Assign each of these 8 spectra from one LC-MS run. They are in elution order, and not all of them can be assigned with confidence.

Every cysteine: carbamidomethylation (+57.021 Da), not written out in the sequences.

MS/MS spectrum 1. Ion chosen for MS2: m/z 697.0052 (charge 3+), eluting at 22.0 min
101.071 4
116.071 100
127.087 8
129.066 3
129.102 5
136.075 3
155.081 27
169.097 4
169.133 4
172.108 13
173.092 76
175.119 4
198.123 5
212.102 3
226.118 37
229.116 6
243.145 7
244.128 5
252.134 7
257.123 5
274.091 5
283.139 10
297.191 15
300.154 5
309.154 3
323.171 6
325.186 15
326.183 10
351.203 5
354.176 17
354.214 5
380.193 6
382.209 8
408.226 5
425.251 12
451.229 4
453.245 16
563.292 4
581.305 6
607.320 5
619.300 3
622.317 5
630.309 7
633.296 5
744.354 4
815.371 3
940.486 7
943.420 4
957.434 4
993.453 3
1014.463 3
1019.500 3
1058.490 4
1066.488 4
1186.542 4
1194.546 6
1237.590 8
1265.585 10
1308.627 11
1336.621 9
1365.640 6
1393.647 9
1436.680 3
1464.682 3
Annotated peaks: 116.071 = y(1) +P; 173.092 = y(2) +G; 244.128 = y(3) +A; 957.434 = y(11); 1058.490 = y(12) +T; 1186.542 = y(14) +GA; 129.066 = b(2) +GA; 226.118 = b(3) +P; 283.139 = b(4) +G; 354.176 = b(5) +A; 453.245 = b(6) +V; 581.305 = b(8) +GA; 155.081 = y(2)-18; 1336.621 = y(16)-18; 1393.647 = y(17)-18; 563.292 = b(8)-18; 815.371 = b(20)-17^2; 101.071 = a(2); 198.123 = a(3); 326.183 = a(5); 425.251 = a(6); 169.097 = internal AP; 252.134 = internal PGP; 257.123 = internal GAAG; 323.171 = internal APGP; 325.186 = internal PGAV; 380.193 = internal PGPAG; 382.209 = internal PGAVG; 451.229 = internal PGPAGA
Best candidate: GAPGAVGAPGPAGATGDRGEAGAAGP (prob. 0.90)

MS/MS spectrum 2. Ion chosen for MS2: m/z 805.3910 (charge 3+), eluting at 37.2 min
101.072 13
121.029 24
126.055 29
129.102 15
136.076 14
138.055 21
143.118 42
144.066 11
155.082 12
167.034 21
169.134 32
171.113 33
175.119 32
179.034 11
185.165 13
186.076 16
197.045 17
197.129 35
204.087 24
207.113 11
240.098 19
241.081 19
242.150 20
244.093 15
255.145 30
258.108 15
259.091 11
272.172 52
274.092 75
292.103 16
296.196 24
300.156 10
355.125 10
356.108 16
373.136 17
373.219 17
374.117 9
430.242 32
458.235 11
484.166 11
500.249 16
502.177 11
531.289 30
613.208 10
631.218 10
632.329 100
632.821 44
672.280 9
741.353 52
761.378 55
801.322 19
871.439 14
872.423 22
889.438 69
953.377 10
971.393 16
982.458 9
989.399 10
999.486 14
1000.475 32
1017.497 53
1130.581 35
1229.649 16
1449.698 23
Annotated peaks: 175.119 = y(1) +R; 272.172 = y(2) +P; 373.219 = y(3) +T; 430.242 = y(4) +G; 531.289 = y(5) +T; 761.378 = y(7) +ET; 889.438 = y(8) +Q; 1017.497 = y(9) +Q; 1130.581 = y(10) +I; 1229.649 = y(11) +V; 171.113 = b(2) +AV; 300.156 = b(3) +E; 672.280 = b(6) +EN(deam)Q; 801.322 = b(7) +E; 989.399 = b(9) +ST; 255.145 = y(2)-17; 207.113 = y(4)-17^2; 999.486 = y(9)-18; 1000.475 = y(9)-17; 500.249 = y(9)-18^2; 971.393 = b(9)-18; 143.118 = a(2); 169.134 = internal PV-28; 197.129 = internal PV; 240.098 = internal QE-18; 241.081 = internal EE-18; 242.150 = internal IQ; 244.093 = internal N(deam)Q; 258.108 = internal QE; 259.091 = internal EE; 296.196 = internal PVV; 355.125 = internal EN(deam)Q-18; 356.108 = internal EEN(deam)-18; 373.136 = internal EN(deam)Q; 374.117 = internal EEN(deam); 502.177 = internal EEN(deam)Q; 101.072 = Imm-Q
Best candidate: AVEEN(deam)QESTPVVIQQETTGTPR (prob. 0.65) or AVEENQ(deam)ESTPVVIQQETTGTPR (prob. 0.35)
These differ only in where the modification sits.

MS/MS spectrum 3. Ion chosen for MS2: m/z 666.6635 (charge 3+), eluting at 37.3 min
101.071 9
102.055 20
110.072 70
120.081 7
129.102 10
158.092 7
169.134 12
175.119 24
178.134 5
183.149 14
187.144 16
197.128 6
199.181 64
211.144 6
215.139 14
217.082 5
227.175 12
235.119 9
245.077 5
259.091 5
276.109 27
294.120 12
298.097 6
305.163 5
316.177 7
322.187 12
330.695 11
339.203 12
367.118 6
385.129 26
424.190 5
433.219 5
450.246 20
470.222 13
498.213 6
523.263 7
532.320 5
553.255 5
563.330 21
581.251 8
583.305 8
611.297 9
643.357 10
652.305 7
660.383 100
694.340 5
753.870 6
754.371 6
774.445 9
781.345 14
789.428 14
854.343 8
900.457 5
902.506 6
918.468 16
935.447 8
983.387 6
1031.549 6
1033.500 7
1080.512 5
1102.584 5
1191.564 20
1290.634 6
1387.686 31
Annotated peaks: 175.119 = y(1) +R; 322.187 = y(2) +F; 450.246 = y(3) +Q; 563.330 = y(4) +L; 660.383 = y(5) +P; 330.695 = y(5)^2; 789.428 = y(6) +E; 918.468 = y(7) +E; 1033.500 = y(8) +D; 1191.564 = y(10) +GT; 1290.634 = y(11) +V; 1387.686 = y(12) +P; 694.340 = y(12)^2; 227.175 = b(2) +II; 611.297 = b(5) +SCH; 1080.512 = b(10); 158.092 = y(1)-17; 305.163 = y(2)-17; 433.219 = y(3)-17; 643.357 = y(5)-17; 900.457 = y(7)-18; 753.870 = y(13)-18^2; 199.181 = a(2); 583.305 = a(5); 169.134 = internal PV-28; 183.149 = internal PL-28; 197.128 = internal PV; 211.144 = internal PL; 217.082 = internal TD; 235.119 = internal HP; 245.077 = internal DE; 259.091 = internal EE; 298.097 = internal CH; 339.203 = internal PLQ; 367.118 = internal SCH-18; 385.129 = internal SCH; 470.222 = internal PVGTD; 498.213 = internal ISCH; 101.071 = Imm-Q; 102.055 = Imm-E; 110.072 = Imm-H; 120.081 = Imm-F; 754.371 = y(13)-18^2 M+1
Best candidate: IISCHPVGTDEEPLQFR (prob. 0.99)

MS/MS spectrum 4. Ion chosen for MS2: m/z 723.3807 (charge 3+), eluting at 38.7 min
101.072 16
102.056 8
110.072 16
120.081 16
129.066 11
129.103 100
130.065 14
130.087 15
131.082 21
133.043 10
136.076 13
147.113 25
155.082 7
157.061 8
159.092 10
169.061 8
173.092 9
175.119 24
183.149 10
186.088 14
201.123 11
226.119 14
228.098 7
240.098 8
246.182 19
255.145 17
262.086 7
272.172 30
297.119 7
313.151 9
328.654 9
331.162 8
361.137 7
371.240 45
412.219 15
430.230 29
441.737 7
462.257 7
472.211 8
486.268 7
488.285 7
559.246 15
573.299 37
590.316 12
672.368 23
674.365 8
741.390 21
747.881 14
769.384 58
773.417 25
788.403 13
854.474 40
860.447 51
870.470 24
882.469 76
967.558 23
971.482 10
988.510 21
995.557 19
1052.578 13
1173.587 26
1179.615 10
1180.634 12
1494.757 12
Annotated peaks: 175.119 = y(1) +R; 272.172 = y(2) +P; 371.240 = y(3) +V; 486.268 = y(4) +D; 573.299 = y(5) +S; 672.368 = y(6) +V; 773.417 = y(7) +T; 860.447 = y(8) +S; 988.510 = y(9) +Q; 1173.587 = y(11) +GQ; 472.211 = b(4); 559.246 = b(5) +S; 328.654 = b(6)^2 +P; 769.384 = b(7) +L; 882.469 = b(8) +L; 441.737 = b(8)^2; 995.557 = b(9) +I; 1052.578 = b(10) +G; 1180.634 = b(11) +Q; 255.145 = y(2)-17; 971.482 = y(9)-17; 228.098 = b(4)-17^2; 741.390 = a(7); 854.474 = a(8); 967.558 = a(9); 186.088 = internal GQ; 201.123 = internal TV; 101.072 = Imm-Q; 102.056 = Imm-E
Best candidate: GREESPLLIGQQSTVSDVPR (prob. 0.99)

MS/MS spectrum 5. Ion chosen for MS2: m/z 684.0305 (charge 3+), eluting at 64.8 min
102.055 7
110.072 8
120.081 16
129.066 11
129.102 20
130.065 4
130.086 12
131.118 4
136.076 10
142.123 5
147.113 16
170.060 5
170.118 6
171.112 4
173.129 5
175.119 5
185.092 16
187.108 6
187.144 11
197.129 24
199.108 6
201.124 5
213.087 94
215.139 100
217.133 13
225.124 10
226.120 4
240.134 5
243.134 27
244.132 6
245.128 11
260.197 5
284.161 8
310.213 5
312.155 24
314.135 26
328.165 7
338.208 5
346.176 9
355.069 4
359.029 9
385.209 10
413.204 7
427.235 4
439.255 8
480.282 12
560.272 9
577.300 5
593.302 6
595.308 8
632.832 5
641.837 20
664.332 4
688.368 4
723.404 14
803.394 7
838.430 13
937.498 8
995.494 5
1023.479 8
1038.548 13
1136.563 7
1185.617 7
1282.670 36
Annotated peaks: 147.113 = y(1) +K; 260.197 = y(2) +I; 480.282 = y(4) +GY; 595.308 = y(5) +D; 723.404 = y(6) +K; 838.430 = y(7) +D; 937.498 = y(8) +V; 1038.548 = y(9) +T; 1185.617 = y(10) +F; 1282.670 = y(11) +P; 641.837 = y(11)^2; 243.134 = b(2) +EI; 129.102 = y(1)-18; 130.086 = y(1)-17; 577.300 = y(5)-18; 632.832 = y(11)-18^2; 225.124 = b(2)-18; 338.208 = b(3)-18; 439.255 = b(4)-18; 102.055 = a(1); 215.139 = a(2); 171.112 = internal TP-28; 173.129 = internal TV-28; 185.092 = internal PD-28; 197.129 = internal VP; 199.108 = internal TP; 201.124 = internal TV; 213.087 = internal PD; 217.133 = internal PF-28; 245.128 = internal PF; 312.155 = internal PDV; 314.135 = internal TPD; 328.165 = internal PFT-18; 346.176 = internal PFT; 413.204 = internal TPDV; 560.272 = internal PFTVD; 688.368 = internal PFTVDK; 120.081 = Imm-F; 136.076 = Imm-Y
Best candidate: EIITPDVPFTVDKDGYIK (prob. 0.99)

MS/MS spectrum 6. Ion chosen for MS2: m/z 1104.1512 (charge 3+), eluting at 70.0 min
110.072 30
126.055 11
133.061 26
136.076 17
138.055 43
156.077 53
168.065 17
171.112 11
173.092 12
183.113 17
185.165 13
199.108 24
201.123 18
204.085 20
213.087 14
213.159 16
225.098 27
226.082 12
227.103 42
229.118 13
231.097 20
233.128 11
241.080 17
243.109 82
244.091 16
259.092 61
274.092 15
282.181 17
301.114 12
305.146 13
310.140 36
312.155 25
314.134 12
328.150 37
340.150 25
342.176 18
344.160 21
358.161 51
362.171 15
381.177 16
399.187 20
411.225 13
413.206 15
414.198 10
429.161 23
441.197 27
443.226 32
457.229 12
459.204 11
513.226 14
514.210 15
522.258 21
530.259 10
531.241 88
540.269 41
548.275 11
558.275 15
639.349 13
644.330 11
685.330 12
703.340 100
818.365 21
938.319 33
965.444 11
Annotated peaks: 156.077 = y(1) +H; 243.109 = y(2) +S; 342.176 = y(3) +V; 443.226 = y(4) +T; 703.340 = y(6) +PY; 818.365 = y(7) +D; 965.444 = y(8) +F; 259.092 = b(2) +EE; 358.161 = b(3) +V; 457.229 = b(4) +V; 558.275 = b(5) +T; 225.098 = y(2)-18; 685.330 = y(6)-18; 241.080 = b(2)-18; 340.150 = b(3)-18; 540.269 = b(5)-18; 231.097 = a(2); 171.112 = internal GL; 183.113 = internal VT-18; 199.108 = internal PT; 201.123 = internal VT; 213.087 = internal DP; 226.082 = internal NE-18; 229.118 = internal EV; 244.091 = internal NE; 301.114 = internal NEG; 314.134 = internal PTD; 344.160 = internal PYT-18; 362.171 = internal PYT; 414.198 = internal NEGL; 429.161 = internal PTDD; 110.072 = Imm-H; 136.076 = Imm-Y
Best candidate: EEVVTVGNSVNEGLN(deam)QPTDDSCFDPYTVSH (prob. 0.30) or EEVVTVGN(deam)SVNEGLNQPTDDSCFDPYTVSH (prob. 0.20) or EEVVTVGNSVN(deam)EGLNQPTDDSCFDPYTVSH (prob. 0.20) or EEVVTVGNSVNEGLNQ(deam)PTDDSCFDPYTVSH (prob. 0.10)
These differ only in where the modification sits.

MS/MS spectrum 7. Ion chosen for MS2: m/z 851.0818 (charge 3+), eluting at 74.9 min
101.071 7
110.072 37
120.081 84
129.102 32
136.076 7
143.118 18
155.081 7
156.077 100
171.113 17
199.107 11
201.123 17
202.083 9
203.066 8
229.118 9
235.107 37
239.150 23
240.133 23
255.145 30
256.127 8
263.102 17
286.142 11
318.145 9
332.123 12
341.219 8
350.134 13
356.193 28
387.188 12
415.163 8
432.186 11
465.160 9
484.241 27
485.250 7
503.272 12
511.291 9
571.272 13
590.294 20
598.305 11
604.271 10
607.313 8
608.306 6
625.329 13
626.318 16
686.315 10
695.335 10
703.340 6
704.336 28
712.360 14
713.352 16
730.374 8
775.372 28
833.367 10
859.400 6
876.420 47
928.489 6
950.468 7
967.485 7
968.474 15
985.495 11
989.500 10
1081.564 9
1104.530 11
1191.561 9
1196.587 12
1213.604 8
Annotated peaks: 156.077 = y(1) +H; 255.145 = y(2) +V; 356.193 = y(3) +T; 590.294 = y(5) +SF; 704.336 = y(6) +N; 775.372 = y(7) +A; 876.420 = y(8) +T; 989.500 = y(9) +I; 1104.530 = y(10) +D; 1191.561 = y(11) +S; 730.374 = b(7); 985.495 = b(10) +PTG; 1213.604 = b(12) +ID; 485.250 = y(4)-18; 859.400 = y(8)-17; 239.150 = b(2)-18; 240.133 = b(2)-17; 120.081 = b(2)-18^2; 511.291 = b(5)-17; 625.329 = b(6)-18; 626.318 = b(6)-17; 712.360 = b(7)-18; 713.352 = b(7)-17; 967.485 = b(10)-18; 968.474 = b(10)-17; 484.241 = b(10)-18^2; 1196.587 = b(12)-17; 598.305 = b(12)-18^2; 101.071 = a(1); 143.118 = internal GL-28; 171.113 = internal GL; 199.107 = internal PT; 201.123 = internal TV; 202.083 = internal NS; 203.066 = internal DS; 229.118 = internal LD; 235.107 = internal FS; 256.127 = internal PTG; 263.102 = internal DF; 286.142 = internal GLD; 332.123 = internal DFS-18; 350.134 = internal DFS; 387.188 = internal TGLD; 465.160 = internal DFSD; 110.072 = Imm-H
Best candidate: QKTGLDSPTGIDFSDITANSFTVH (prob. 0.99)

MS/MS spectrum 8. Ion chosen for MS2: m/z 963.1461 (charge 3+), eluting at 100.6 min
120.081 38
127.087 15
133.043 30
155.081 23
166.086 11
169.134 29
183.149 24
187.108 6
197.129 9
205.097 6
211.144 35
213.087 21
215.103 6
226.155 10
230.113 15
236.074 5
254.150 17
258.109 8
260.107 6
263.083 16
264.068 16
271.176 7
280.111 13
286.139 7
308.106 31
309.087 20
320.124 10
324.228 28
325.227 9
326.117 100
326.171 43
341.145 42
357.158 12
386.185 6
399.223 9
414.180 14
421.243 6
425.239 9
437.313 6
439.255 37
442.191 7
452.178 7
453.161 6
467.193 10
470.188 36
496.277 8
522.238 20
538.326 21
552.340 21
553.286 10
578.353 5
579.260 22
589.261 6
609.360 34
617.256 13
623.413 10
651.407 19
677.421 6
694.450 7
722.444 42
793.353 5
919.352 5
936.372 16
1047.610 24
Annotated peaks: 166.086 = y(1) +F; 326.117 = y(2) +C; 522.238 = y(4) +PV; 579.260 = y(5) +G; 793.353 = y(7) +DV; 211.144 = b(2) +LP; 324.228 = b(3) +I; 437.313 = b(4) +I; 552.340 = b(5) +D; 651.407 = b(6) +V; 722.444 = b(7) +A; 1047.610 = b(10) +PLD; 308.106 = y(2)-18; 183.149 = a(2); 623.413 = a(6); 694.450 = a(7); 254.150 = internal VGP; 286.139 = internal DVA; 320.124 = internal GFD; 326.171 = internal PLD; 341.145 = internal PDQ; 357.158 = internal PVC; 399.223 = internal IDVA; 414.180 = internal GPVC; 425.239 = internal PLDV; 439.255 = internal PIID; 467.193 = internal FGFD; 470.188 = internal PDQE; 538.326 = internal PIIDV; 609.360 = internal PIIDVA; 617.256 = internal PDQEF; 120.081 = Imm-F; 133.043 = Imm-C(cam)
Best candidate: LPIIDVAPLDVGAPDQEFGFDVGPVCF (prob. 0.90)

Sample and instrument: Biological source: Homo sapiens. Sample conditions: strain: normal human dermal fibroblasts (primary); material: cell culture supernatant (secreted proteins); treatment: untreated control; method: label-free DDA, Q Exactive. Spectra were acquired by HCD fragmentation.